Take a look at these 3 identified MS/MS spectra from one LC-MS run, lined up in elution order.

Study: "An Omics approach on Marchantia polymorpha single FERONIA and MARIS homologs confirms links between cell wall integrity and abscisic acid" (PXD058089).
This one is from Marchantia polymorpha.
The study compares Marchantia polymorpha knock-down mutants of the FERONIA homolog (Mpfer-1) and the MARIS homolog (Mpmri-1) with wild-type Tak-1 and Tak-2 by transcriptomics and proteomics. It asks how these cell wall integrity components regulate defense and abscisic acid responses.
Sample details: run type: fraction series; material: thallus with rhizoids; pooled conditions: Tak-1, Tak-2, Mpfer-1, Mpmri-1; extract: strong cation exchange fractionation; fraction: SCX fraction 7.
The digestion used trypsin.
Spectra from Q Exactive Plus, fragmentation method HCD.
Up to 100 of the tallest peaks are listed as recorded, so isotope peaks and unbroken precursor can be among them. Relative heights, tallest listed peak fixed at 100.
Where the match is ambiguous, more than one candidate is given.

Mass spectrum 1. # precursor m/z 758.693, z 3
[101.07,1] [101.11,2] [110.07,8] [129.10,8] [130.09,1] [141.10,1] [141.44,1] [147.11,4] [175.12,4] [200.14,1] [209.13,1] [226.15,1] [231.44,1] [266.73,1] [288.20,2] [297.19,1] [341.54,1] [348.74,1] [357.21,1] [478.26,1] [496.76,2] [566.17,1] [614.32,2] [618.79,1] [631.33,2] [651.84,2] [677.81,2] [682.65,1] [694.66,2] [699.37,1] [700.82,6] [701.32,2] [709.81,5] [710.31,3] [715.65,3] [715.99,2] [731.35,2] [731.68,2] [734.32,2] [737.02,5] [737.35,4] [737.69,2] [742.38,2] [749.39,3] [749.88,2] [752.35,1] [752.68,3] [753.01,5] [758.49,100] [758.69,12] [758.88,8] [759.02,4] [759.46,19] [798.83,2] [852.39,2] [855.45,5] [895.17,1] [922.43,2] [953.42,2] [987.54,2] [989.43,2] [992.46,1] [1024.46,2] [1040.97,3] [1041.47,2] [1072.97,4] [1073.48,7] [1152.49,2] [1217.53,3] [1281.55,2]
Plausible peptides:
- KPAASDTAIHEDDDETVAM[+15.9949]IK at M+1 (prob. 99%)
Calculated monoisotopic mass: 2272.0529 Da
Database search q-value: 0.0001
Annotation:
* 101.11 = a1
* 110.07 = Imm-H
* 129.10 = y1-H2O
* 130.09 = y1-NH3
* 147.11 = y1
* 209.13 = b2-NH3
* 226.15 = b2
* 297.19 = b3
* 478.26 = y4
* 496.76 = b10++
* 618.79 = b12++
* 677.81 = y12-CH4SO++
* 709.81 = y12++
* 715.65 = y20+++
* 715.99 = y20+++ M+1
* 737.02 = precursor-CH4SO+++
* 737.35 = precursor-CH4SO+++ M+1
* 737.69 = precursor-CH4SO+++ M+2
* 742.38 = b8
* 752.35 = precursor-H2O+++
* 752.68 = precursor-NH3+++
* 753.01 = precursor-NH3+++ M+1
* 852.39 = y15++
* 855.45 = b9
* 953.42 = y17++
* 992.46 = y19-CH4SO++
* 1024.46 = y19++
* 1072.97 = y20++
* 1073.48 = y20++ M+1
* 1152.49 = y10
* 1281.55 = y11

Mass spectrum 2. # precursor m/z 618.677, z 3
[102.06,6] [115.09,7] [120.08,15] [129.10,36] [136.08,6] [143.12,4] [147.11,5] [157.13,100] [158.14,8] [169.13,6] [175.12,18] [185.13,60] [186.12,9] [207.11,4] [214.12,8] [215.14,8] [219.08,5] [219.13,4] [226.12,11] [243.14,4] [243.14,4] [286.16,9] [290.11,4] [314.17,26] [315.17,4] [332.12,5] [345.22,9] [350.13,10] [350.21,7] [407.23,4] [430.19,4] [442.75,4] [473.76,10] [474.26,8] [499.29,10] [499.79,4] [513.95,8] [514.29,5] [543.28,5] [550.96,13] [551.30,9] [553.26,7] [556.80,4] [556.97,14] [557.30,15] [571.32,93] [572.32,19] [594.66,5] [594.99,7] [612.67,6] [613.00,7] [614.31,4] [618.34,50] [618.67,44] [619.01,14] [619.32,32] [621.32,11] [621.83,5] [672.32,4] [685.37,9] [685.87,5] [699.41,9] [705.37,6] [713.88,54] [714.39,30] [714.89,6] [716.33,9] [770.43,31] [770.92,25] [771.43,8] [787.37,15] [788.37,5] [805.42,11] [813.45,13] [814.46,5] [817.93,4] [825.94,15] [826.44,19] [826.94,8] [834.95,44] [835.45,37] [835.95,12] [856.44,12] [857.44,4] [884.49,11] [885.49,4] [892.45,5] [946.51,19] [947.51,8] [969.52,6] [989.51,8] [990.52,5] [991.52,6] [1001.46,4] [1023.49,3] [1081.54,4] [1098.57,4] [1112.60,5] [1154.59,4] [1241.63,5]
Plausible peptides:
- AIELGKEDLANKPEAVR at M+1 (prob. 99%)
Calculated monoisotopic mass: 1852.0054 Da
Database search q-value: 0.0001
Annotation:
* 102.06 = Imm-E
* 157.13 = a2
* 158.14 = a2 M+1
* 175.12 = y1
* 185.13 = b2
* 186.12 = internal GK
* 286.16 = y5++
* 314.17 = b3
* 315.17 = b3 M+1
* 345.22 = y3
* 350.21 = y6++
* 407.23 = y7++
* 430.19 = internal GKED
* 442.75 = y8++
* 499.29 = y9++
* 499.79 = y9++ M+1
* 513.95 = y14+++
* 514.29 = y14+++ M+1
* 556.80 = y10++
* 556.97 = y15+++
* 557.30 = y15+++ M+1
* 571.32 = y5
* 572.32 = y5 M+1
* 594.66 = y16+++
* 594.99 = y16+++ M+1
* 612.67 = precursor-NH3+++
* 613.00 = precursor-NH3+++ M+1
* 618.34 = precursor+++
* 618.67 = precursor+++ M+1
* 619.01 = precursor+++ M+2
* 621.32 = y11++
* 621.83 = y11++ M+1
* 685.37 = y12++
* 685.87 = y12++ M+1
* 699.41 = y6
* 705.37 = y13-NH3++
* 713.88 = y13++
* 714.39 = y13++ M+1
* 714.89 = y13++ M+2
* 770.43 = y14++
* 770.92 = y14++ M+1
* 771.43 = y14++ M+2
* 813.45 = y7
* 814.46 = y7 M+1
* 825.94 = y15-H2O++
* 826.44 = y15-NH3++
* 826.94 = y15-NH3++ M+1
* 834.95 = y15++
* 835.45 = y15++ M+1
* 835.95 = y15++ M+2
* 856.44 = b8
* 857.44 = b8 M+1
* 884.49 = y8
* 885.49 = y8 M+1
* 969.52 = b9
* 1112.60 = y10
* 1154.59 = b11

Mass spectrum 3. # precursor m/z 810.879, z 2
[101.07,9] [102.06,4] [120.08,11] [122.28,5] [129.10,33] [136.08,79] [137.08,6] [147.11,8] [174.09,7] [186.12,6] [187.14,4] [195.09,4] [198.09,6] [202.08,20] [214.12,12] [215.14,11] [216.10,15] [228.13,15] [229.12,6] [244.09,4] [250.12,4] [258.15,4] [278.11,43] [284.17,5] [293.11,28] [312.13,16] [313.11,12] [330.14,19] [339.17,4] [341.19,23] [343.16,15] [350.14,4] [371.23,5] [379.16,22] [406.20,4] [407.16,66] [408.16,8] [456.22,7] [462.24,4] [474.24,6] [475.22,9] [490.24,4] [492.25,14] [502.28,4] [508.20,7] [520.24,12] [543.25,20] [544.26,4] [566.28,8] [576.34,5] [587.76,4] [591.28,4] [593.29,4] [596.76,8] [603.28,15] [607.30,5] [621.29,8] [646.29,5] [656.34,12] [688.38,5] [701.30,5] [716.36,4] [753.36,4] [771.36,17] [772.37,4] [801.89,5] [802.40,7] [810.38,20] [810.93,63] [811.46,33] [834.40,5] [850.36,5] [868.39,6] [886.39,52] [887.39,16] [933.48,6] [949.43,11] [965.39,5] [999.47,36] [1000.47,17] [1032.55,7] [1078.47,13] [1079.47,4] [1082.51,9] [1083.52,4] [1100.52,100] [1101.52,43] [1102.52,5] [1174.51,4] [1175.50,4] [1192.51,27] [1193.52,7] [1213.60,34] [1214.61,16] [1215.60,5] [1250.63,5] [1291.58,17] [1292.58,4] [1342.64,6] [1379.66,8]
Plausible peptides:
- GGYEITIDDISDGHK at M+1 (prob. 99%)
Calculated monoisotopic mass: 1618.7475 Da
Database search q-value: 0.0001
Annotation:
* 102.06 = Imm-E
* 129.10 = y1-H2O
* 136.08 = Imm-Y
* 137.08 = Imm-Y M+1
* 147.11 = y1
* 187.14 = internal IT-CO
* 195.09 = internal GH
* 215.14 = internal IT
* 229.12 = internal ID
* 250.12 = a3
* 278.11 = b3
* 284.17 = y2
* 293.11 = internal YE
* 341.19 = y3
* 350.14 = internal GYE
* 379.16 = a4
* 406.20 = internal YEI
* 407.16 = b4
* 408.16 = b4 M+1
* 456.22 = y4
* 492.25 = a5
* 520.24 = b5
* 543.25 = y5
* 544.26 = y5 M+1
* 593.29 = a6
* 603.28 = b6-H2O
* 607.30 = y11++
* 621.29 = b6
* 656.34 = y6
* 716.36 = b7-H2O
* 753.36 = y13++
* 771.36 = y7
* 772.37 = y7 M+1
* 810.38 = precursor++
* 868.39 = y8-H2O
* 886.39 = y8
* 887.39 = y8 M+1
* 999.47 = y9
* 1000.47 = y9 M+1
* 1082.51 = y10-H2O
* 1083.52 = y10-H2O M+1
* 1100.52 = y10
* 1101.52 = y10 M+1
* 1102.52 = y10 M+2
* 1213.60 = y11
* 1214.61 = y11 M+1
* 1342.64 = y12